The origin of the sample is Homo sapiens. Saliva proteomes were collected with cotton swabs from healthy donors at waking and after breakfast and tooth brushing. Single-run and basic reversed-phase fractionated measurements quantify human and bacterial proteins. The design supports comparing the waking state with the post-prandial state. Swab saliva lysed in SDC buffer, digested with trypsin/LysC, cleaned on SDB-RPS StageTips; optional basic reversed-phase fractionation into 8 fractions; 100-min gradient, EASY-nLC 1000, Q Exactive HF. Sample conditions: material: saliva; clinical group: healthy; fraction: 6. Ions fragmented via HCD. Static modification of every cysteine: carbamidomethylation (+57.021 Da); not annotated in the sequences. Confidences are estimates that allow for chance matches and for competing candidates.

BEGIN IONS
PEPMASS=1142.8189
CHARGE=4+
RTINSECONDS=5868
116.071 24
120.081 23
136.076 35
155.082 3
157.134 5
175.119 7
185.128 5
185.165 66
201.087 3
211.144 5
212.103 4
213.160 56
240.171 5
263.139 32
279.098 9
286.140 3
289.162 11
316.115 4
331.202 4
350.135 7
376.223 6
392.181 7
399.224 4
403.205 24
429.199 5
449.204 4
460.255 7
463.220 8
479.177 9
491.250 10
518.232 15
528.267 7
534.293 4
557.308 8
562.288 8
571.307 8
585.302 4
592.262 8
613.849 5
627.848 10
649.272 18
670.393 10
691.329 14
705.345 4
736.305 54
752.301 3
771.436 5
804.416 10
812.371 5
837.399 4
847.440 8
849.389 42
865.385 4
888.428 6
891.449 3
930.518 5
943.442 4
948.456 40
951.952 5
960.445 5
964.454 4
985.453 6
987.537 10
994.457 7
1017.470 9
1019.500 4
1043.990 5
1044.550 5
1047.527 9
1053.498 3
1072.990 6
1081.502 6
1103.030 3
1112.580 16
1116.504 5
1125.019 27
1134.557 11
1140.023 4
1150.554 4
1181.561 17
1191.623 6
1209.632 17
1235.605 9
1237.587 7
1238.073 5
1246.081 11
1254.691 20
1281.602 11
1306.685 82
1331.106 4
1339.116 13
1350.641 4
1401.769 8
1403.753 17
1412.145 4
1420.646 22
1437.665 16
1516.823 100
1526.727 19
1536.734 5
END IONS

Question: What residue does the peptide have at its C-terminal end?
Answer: Arginine (R)

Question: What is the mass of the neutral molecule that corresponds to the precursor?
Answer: Taking the proton mass 1.00728 off the m/z and then multiplying by 4 gives 4567.246 Da.

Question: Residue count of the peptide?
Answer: Length: 40 residues.

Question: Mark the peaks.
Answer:
- y1 +R, 175.119
- y2 +N, 289.162
- y3 +N, 403.205
- y4 +D, 518.232
- y5 +M, 649.272
- y6 +S, 736.305
- y7 +L, 849.389
- y8 +V, 948.456
- y9 +V, 1047.527
- y10 +S, 1134.557
- y11 +T, 1235.605
- y12 +D, 1350.641
- y13 +S, 1437.665
- y14 +V, 1536.734
- y15²⁺ +H, 837.399
- y17²⁺ +QT, 951.952
- y18²⁺ +M, 1017.470
- y19²⁺ +Q, 1081.502
- y20²⁺ +S, 1125.019
- y21²⁺ +L, 1181.561
- y22²⁺ +E, 1246.081
- y23²⁺ +A, 1281.602
- y24²⁺ +D, 1339.116
- y25²⁺ +Y, 1420.646
- y27²⁺ +VL, 1526.727
- y17-NH3²⁺, 943.442
- y19-NH3²⁺, 1072.990
- y20-NH3²⁺, 1116.504
- y25-NH3²⁺, 1412.145
- b2-NH3, 211.144
- VL-CO internal, 185.165
- AE internal, 201.087
- VL internal, 213.160
- YD internal, 279.098
- DAE internal, 316.115
- YDA internal, 350.135
- VLY internal, 376.223
- LYD internal, 392.181
- DAEL internal, 429.199
- LYDA internal, 463.220
- YDAE internal, 479.177
- VLYD internal, 491.250
- immonium F, 120.081
- immonium Y, 136.076

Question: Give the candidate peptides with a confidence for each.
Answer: KVDSLNDEINFLKVLYDAELSQMQTHVSDTSVVLSMDNNR
How sure: high, 90%

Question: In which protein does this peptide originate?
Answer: Keratin, type II cytoskeletal 4 (KRT4, P19013), residues 261 to 300.

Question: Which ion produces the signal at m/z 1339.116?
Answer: The annotation at m/z 1339.116 is y24²⁺, which stands for the last 24 residues (DAELSQMQTHVSDTSVVLSMDNNR), charge 2+.

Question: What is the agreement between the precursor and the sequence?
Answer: Theoretical m/z 1142.8125; mass error +5.6 ppm.